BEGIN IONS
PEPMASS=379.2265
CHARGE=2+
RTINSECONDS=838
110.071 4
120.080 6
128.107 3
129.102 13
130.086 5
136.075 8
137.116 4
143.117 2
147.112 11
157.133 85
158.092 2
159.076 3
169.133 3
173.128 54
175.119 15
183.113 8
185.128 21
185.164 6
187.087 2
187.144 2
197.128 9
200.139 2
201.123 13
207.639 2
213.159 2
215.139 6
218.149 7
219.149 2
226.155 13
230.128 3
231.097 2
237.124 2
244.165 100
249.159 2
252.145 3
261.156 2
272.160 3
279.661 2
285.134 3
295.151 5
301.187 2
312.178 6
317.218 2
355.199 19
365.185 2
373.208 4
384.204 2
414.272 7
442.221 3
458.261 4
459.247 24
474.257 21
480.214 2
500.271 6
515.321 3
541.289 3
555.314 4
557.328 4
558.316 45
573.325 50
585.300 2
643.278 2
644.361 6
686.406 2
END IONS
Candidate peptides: {"AIVTEPK": 0.99}
PTMs: none
Chemical formula: C34H60N8O11
Monoisotopic mass: 756.4382 Da
Intensity explained: 65%
Cleavages seen: 6 of 6
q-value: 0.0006
Species: Homo sapiens
Fragment annotation:
- 147.11: y1 +K
- 244.17: y2 +P
- 373.21: y3 +E
- 474.26: y4 +T
- 573.33: y5 +V
- 686.41: y6 +I
- 185.13: b2 +AI
- 129.10: y1-H2O
- 130.09: y1-NH3
- 226.16: y2-H2O
- 355.20: y3-H2O
- 555.31: y5-H2O
- 157.13: a2
- 173.13: int. VT-CO
- 183.11: int. VT-H2O
- 185.16: int. IV-CO
- 201.12: int. VT
- 213.16: int. IV
- 231.10: int. TE

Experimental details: organism=Homo sapiens. Experimental condition: strain: PC-3; material: cells; extract: streptavidin pull-down of APEX-biotinylated proteins; silac mix: light empty-vector APEX control and heavy APEX-G3BP1. The proteins had been digested by trypsin. Spectra were recorded on Orbitrap Fusion Lumos using HCD fragmentation.